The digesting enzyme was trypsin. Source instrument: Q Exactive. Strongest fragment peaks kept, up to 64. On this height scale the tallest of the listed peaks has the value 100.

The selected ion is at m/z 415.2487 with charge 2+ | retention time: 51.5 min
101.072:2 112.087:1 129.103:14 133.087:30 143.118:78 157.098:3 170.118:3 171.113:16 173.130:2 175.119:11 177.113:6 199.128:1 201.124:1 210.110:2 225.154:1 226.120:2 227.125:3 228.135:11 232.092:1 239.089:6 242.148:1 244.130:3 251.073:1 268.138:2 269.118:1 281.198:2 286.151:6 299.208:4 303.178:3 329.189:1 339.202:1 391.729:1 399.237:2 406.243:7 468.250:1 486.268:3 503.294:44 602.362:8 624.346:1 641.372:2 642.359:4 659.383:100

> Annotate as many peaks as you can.
y(6) 659.383 | a(2) 143.118 | y(4) 503.294 | b(2) 171.113 | int. GV-CO 129.103 | b(3) 228.135 | y(1) 175.119 | y(5) 602.362 | prec-H2O 2+ 406.243 | y(2)-NH3 286.151 | y(6)-NH3 642.359 | y(2) 303.178 | int. GVS 244.130 | int. GV 157.098 | y(4)-NH3 486.268 | y(6)-H2O 641.372 | int. SL-CO 173.130 | int. GVS-H2O 226.120 | y(3)-NH3 399.237 | imm Q 101.072 | int. SL 201.124 | int. LQ 242.148 | imm R-NH3 112.087

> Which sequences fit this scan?
GIGVSLQR
Probability: 0.99